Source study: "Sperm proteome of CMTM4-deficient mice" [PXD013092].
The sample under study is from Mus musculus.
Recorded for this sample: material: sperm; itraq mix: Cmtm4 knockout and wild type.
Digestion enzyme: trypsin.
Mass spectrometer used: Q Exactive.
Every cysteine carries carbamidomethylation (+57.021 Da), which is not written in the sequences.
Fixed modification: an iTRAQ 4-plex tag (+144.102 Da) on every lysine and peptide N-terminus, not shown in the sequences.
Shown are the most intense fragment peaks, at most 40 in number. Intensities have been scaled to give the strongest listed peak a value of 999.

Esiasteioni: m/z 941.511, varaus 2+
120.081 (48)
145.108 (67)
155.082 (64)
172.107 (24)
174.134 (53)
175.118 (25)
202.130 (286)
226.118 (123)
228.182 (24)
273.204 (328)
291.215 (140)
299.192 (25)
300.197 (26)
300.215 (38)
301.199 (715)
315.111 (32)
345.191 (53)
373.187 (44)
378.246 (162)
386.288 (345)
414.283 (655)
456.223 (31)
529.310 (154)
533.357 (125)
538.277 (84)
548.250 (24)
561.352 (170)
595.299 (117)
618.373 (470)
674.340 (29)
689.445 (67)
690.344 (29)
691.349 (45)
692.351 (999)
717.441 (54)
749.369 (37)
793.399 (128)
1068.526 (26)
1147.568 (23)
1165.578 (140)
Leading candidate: GVLFGVPGAFTPGCSK (high)
Modifications: only the fixed ones | From protein: Peroxiredoxin-5, mitochondrial (Prdx5, P99029) | Residues: 83-98 | Measured neutral mass: 1881.007 Da | Order taken from the database: G8-F10
Ions assigned:
120.081 (48) (immonium F)
145.108 (67) (whole tag)
155.082 (64) (internal-PG)
172.107 (24) (none)
174.134 (53) (a1)
175.118 (25) (none)
202.130 (286) (b1)
226.118 (123) (internal-PGA)
228.182 (24) (none)
273.204 (328) (a2)
291.215 (140) (y1)
299.192 (25) (none)
300.197 (26) (none)
300.215 (38) (none)
301.199 (715) (b2)
315.111 (32) (internal-PGC)
345.191 (53) (none)
373.187 (44) (internal-PGAF)
378.246 (162) (y2)
386.288 (345) (a3)
414.283 (655) (b3)
456.223 (31) (none)
529.310 (154) (none)
533.357 (125) (a4)
538.277 (84) (y3)
548.250 (24) (none)
561.352 (170) (b4)
595.299 (117) (y4)
618.373 (470) (b5)
674.340 (29) (y5-H2O)
689.445 (67) (a6)
690.344 (29) (none)
691.349 (45) (none)
692.351 (999) (y5)
717.441 (54) (b6)
749.369 (37) (none)
793.399 (128) (y6)
1068.526 (26) (y9)
1147.568 (23) (y10-H2O)
1165.578 (140) (y10)